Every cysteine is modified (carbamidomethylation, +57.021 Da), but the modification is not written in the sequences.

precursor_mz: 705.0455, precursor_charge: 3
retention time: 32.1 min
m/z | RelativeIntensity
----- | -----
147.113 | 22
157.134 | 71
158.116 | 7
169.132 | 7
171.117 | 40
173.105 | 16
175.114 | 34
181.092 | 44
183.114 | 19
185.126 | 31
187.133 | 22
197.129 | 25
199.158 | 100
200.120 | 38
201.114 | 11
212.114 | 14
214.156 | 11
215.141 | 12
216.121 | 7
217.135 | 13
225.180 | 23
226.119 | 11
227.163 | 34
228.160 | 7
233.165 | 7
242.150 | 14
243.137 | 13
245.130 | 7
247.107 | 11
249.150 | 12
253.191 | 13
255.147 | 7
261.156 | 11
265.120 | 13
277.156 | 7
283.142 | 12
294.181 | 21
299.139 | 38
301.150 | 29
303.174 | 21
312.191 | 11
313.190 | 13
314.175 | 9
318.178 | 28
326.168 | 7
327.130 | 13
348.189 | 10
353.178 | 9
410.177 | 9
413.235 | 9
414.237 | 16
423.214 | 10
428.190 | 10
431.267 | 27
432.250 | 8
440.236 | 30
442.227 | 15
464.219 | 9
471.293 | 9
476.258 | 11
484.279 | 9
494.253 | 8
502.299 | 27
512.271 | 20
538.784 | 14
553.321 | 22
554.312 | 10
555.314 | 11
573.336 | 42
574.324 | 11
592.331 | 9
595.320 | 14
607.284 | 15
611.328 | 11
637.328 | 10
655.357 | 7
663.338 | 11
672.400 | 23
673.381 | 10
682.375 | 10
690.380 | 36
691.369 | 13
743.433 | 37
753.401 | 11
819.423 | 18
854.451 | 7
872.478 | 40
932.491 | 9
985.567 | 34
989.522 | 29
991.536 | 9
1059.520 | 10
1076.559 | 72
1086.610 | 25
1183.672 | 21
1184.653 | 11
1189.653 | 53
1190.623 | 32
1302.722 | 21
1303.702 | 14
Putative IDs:
  AIYYTAQIISGLEHLHQR (99%)
Molecular formula: C96H149N27O27; Calculated monoisotopic mass: 2112.1116 Da; Precursor mass error: +1.4 ppm; Matched intensity: 27%; Cleavages seen: 12 of 17; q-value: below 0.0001; From protein: Rhodopsin kinase GRK1 (Grk1, Q9WVL4); Location: 294-311; Protein's organism: Mus musculus; Observed mass: 2112.115 Da
Matched peaks: 157.134 is a2+ | 185.126 is b2+ | 283.142 is TAQ-H2O internal | 301.150 is TAQ internal | 303.174 is y2+ | 348.189 is b3+ | 423.214 is y3-NH3+ | 440.236 is y3+ | 538.784 is y9++ | 553.321 is y4+ | 595.320 is y10++ | 690.380 is y5+ | 819.423 is y6+ | 932.491 is y7+ | 989.522 is y8+ | 1059.520 is y9-NH3+ | 1076.559 is y9+ | 1189.653 is y10+ | 1302.722 is y11+

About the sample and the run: Sampled organism(s): Mus musculus. The peptides result from digestion with trypsin. Spectrometer: LTQ Orbitrap Velos.